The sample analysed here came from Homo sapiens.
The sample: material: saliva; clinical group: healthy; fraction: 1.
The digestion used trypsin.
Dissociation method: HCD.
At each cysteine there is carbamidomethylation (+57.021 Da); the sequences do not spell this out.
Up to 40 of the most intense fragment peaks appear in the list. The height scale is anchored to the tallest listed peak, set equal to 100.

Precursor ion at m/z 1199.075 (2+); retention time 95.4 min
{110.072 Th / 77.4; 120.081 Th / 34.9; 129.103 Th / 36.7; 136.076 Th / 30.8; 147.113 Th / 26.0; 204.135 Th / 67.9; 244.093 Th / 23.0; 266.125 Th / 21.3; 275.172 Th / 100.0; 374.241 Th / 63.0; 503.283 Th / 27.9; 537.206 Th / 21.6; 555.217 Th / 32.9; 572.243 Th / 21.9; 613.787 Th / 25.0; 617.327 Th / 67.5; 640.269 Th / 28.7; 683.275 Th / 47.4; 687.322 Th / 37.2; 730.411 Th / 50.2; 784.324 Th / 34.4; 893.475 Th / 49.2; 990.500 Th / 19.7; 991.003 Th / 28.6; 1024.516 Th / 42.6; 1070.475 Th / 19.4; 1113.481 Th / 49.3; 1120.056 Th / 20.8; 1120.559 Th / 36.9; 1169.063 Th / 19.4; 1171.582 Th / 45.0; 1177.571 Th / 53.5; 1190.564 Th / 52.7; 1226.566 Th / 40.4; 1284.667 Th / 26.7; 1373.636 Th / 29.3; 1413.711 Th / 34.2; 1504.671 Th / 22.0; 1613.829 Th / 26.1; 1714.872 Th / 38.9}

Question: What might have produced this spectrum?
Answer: [+43.0058]-DGTTHQTSLELFMYLNEVAGK
Probability: 0.99

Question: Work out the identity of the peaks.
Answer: 147.113 -> y_1 +K, 204.135 -> y_2 +G, 275.172 -> y_3 +A, 374.241 -> y_4 +V, 503.283 -> y_5 +E, 617.327 -> y_6 +N, 730.411 -> y_7 +L, 893.475 -> y_8 +Y, 1024.516 -> y_9 +M, 1171.582 -> y_10 +F, 1284.667 -> y_11 +L, 1413.711 -> y_12 +E, 1613.829 -> y_14 +SL, 1714.872 -> y_15 +T, 990.500 -> y_17^2 +HQ, 1120.056 -> y_20^2 +GTT, 555.217 -> b_5, 683.275 -> b_6 +Q, 784.324 -> b_7 +T, 1113.481 -> b_10 +SLE, 1226.566 -> b_11 +L, 613.787 -> b_11^2, 1373.636 -> b_12 +F, 687.322 -> b_12^2, 1504.671 -> b_13 +M, 129.103 -> y_1-18, 537.206 -> b_5-18, 1190.564 -> precursor-17^2, 244.093 -> int(NE), 266.125 -> int(HQ), 110.072 -> imm(H), 120.081 -> imm(F), 136.076 -> imm(Y), 991.003 -> y_17^2 isotope, 1120.559 -> y_20^2 isotope

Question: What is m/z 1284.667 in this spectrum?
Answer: The signal at m/z 1284.667 is annotated y_11: the last 11 residues (LFMYLNEVAGK), charge 1+.

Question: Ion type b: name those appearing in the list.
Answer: b5, b6, b7, b10, b11, b12 and b13.

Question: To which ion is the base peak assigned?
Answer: mz=275.172; ion=y_3; description=the last 3 residues (AGK), charge 1+

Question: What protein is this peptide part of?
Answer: Argininosuccinate synthase (ASS1, P00966), residues 240 to 260.